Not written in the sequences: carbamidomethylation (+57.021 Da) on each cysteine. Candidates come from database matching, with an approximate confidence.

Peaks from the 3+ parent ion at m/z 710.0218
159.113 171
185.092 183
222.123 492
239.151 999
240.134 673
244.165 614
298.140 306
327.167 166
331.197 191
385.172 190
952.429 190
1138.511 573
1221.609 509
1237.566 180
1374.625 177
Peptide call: QKSPEAIHVSVDNFMNSPK 90%
Molecular formula: C92H146N26O30S
Monoisotopic mass: 2127.0419 Da
Error: +0.8 ppm
Intensity explained: 79%
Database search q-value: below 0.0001
Measured neutral mass: 2127.044 Da
Order not fixed by the main ion series: Q1-I7, S10-V11, D12-N16, P18-K19
Ions assigned: 185.092 = internal SP; 239.151 = b(2)-H2O; 240.134 = b(2)-NH3; 244.165 = y(2); 298.140 = internal PEA; 327.167 = b(3)-NH3; 331.197 = y(3); 385.172 = internal SPEA; 952.429 = y(8); 1138.511 = y(10); 1237.566 = y(11); 1374.625 = y(12)

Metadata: The sample analysed here came from Microbacterium sp. LEw-1055. Experimental condition: strain: Viu22. Cleaved with trypsin. Spectra from Q Exactive HF.